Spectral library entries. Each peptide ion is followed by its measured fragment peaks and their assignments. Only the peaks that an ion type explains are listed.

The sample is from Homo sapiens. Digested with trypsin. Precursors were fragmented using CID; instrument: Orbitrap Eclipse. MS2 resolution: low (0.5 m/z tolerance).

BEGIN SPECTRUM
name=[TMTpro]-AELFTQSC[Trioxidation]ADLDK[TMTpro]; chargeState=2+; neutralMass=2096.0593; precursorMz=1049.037
* 376.26 -> 15 b1+
* 451.33 -> 24 y1+
* 505.28 -> 30 b2+
* 506.30 -> 9 b2+ isotope
* 566.33 -> 31 y2+
* 618.36 -> 49 b3+
* 619.39 -> 12 b3+ isotope
* 679.44 -> 11 y3+
* 765.44 -> 100 b4+
* 766.44 -> 48 b4+ isotope
* 794.50 -> 49 y4+
* 795.45 -> 22 y4+ isotope
* 865.54 -> 14 y5+
* 866.52 -> 27 b5+
* 867.50 -> 12 b5+ isotope
* 976.58 -> 7 b6-H2O+
* 994.54 -> 25 b6+
* 1016.57 -> 23 y6+
* 1081.61 -> 11 b7+
* 1103.48 -> 20 y7+
* 1104.52 -> 13 y7+ isotope
* 1231.56 -> 11 y8+
* 1232.60 -> 9 b8+
* 1233.54 -> 9 b8+ isotope
* 1303.60 -> 16 b9+
* 1304.62 -> 12 b9+ isotope
* 1314.66 -> 8 y9-H2O+
* 1332.65 -> 60 y9+
* 1333.64 -> 56 y9+ isotope
* 1462.66 -> 10 y10-NH3+
* 1479.62 -> 21 y10+
* 1480.67 -> 23 y10+ isotope
* 1531.74 -> 7 b11+
* 1592.76 -> 13 y11+
* 1721.86 -> 7 y12+
END SPECTRUM
Confidence: 0.90

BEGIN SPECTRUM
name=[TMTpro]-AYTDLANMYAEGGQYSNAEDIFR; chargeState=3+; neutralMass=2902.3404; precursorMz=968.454
* 322.18 -> 29 y2+
* 470.43 -> 16 b6++
* 527.44 -> 22 b7++
* 550.27 -> 59 y4+
* 679.31 -> 43 y5+
* 743.61 -> 17 y13++
* 750.38 -> 34 y6+
* 751.41 -> 15 y6+ isotope
* 755.41 -> 26 b4+
* 774.54 -> 35 b11++
* 779.12 -> 16 y14++
* 803.06 -> 32 b12++
* 831.57 -> 29 b13++
* 860.53 -> 18 y15++
* 864.47 -> 53 y7+
* 865.50 -> 24 y7+ isotope
* 868.44 -> 27 b5+
* 895.58 -> 19 b14++
* 934.47 -> 15 y8-NH3+
* 939.57 -> 41 b6+
* 951.46 -> 75 y8+
* 952.42 -> 27 y8+ isotope
* 977.15 -> 31 b15++
* 1020.68 -> 21 b16++
* 1053.54 -> 34 b7+
* 1054.62 -> 18 b7+ isotope
* 1113.24 -> 100 b18++
* 1177.81 -> 34 b19++
* 1184.59 -> 74 b8+
* 1185.62 -> 44 b8+ isotope
* 1234.95 -> 21 b20++
* 1242.56 -> 19 y10+
* 1282.89 -> 26 b21-H2O++
* 1291.87 -> 94 b21++
* 1299.57 -> 31 y11+
* 1300.54 -> 16 y11+ isotope
* 1347.68 -> 67 b9+
* 1348.68 -> 37 b9+ isotope
* 1356.70 -> 65 y12+
* 1357.61 -> 35 y12+ isotope
* 1365.37 -> 99 b22++
* 1418.70 -> 37 b10+
* 1419.77 -> 28 b10+ isotope
* 1547.74 -> 39 b11+
* 1548.69 -> 28 b11+ isotope
* 1556.76 -> 15 y14+
END SPECTRUM
Confidence: 0.99

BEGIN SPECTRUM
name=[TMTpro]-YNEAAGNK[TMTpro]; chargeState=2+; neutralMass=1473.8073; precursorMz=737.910
* 440.33 -> 17 a1+
* 451.33 -> 44 y1+
* 468.32 -> 56 b1+
* 548.39 -> 18 y2-NH3+
* 565.35 -> 23 y2+
* 582.29 -> 29 b2+
* 622.39 -> 100 y3+
* 623.40 -> 23 y3+ isotope
* 683.35 -> 14 a3+
* 693.39 -> 84 y4+
* 711.35 -> 89 b3+
* 712.32 -> 18 b3+ isotope
* 729.35 -> 85 precursor-H2O++
* 764.43 -> 76 y5+
* 782.40 -> 68 b4+
* 783.41 -> 14 b4+ isotope
* 853.41 -> 95 b5+
* 854.42 -> 22 b5+ isotope
* 875.49 -> 12 y6-H2O+
* 893.46 -> 31 y6+
* 910.39 -> 23 b6+
* 1007.47 -> 87 y7+
* 1008.49 -> 23 y7+ isotope
* 1024.43 -> 49 b7+
* 1025.50 -> 31 b7+ isotope
END SPECTRUM
Confidence: 0.99